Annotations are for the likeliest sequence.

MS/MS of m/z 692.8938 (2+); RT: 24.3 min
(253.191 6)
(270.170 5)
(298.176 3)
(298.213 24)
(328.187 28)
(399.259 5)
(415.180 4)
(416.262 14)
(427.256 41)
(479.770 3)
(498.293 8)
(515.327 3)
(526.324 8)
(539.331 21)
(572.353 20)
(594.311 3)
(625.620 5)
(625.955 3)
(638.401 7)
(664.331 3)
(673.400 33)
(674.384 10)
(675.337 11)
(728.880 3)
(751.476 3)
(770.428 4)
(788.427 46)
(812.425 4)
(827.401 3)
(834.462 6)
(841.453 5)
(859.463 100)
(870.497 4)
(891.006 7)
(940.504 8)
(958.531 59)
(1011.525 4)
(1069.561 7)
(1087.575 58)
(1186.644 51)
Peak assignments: y4+ = 416.262 | y5+ +V = 515.327 | y6+ +G = 572.353 | y7+ +T = 673.400 | y8+ +D = 788.427 | y9+ +A = 859.463 | y10+ +V = 958.531 | y10++ = 479.770 | y11+ +E = 1087.575 | y12+ +V = 1186.644 | b3+ +VVV = 298.213 | b4+ +E = 427.256 | b5+ +V = 526.324 | y9-H2O+ = 841.453 | y11-H2O+ = 1069.561 | a4+ = 399.259 | VVE internal = 328.187 | EVAD internal = 415.180
Top candidate: VVVEVADTGVGIAR
Est. probability: 99%
PTMs: none; Calculated monoisotopic mass: 1383.7722 Da; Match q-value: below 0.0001; Source protein: histidine kinase (MXAN_0195, Q1DFU6); Organism: Myxococcus xanthus
Looks chimeric with: LQDRQDALADNSLVPPVAR/3 at m/z 693.37, with y5+ = 539.331 | y6+ = 638.401 | b7+ = 827.401 | b9+ = 1011.525

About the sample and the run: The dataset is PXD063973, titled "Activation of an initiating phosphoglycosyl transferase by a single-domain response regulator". The sample originates from Myxococcus xanthus DK 1622. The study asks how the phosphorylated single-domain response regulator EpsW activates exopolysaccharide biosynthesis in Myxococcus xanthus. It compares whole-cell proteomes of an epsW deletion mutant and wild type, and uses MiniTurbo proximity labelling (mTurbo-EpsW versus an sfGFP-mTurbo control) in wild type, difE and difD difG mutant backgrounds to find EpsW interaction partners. Recorded for this sample: strain: DK1622 background; material: cells. Proteolytic enzyme: trypsin. MS/MS on Orbitrap Exploris 480, fragmentation by HCD.